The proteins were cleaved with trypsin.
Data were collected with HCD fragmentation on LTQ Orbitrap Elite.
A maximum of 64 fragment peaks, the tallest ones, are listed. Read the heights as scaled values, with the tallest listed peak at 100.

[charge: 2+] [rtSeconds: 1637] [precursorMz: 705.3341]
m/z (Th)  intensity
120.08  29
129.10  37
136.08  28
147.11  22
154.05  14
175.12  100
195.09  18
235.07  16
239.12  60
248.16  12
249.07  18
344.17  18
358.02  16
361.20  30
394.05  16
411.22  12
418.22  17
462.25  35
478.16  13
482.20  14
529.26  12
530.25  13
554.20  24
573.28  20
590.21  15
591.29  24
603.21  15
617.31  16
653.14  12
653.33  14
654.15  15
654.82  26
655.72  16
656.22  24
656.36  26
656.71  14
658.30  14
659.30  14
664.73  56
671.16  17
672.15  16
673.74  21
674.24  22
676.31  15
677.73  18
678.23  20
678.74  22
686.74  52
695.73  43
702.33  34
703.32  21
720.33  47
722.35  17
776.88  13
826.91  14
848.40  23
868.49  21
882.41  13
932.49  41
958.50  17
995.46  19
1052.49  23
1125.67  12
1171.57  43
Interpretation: THN[Deamidated]QGVFDVYTK - 50%; THNQ[Deamidated]GVFDVYTK - 45%
Observed mass: 1408.654 Da
Annotated peaks under the best match:
imm F: 120.08
y1-H2O: 129.10
imm Y: 136.08
y1: 147.11
b2: 239.12
y2: 248.16
y3: 411.22
b4: 482.20
y11(2+): 654.82
y10: 1171.57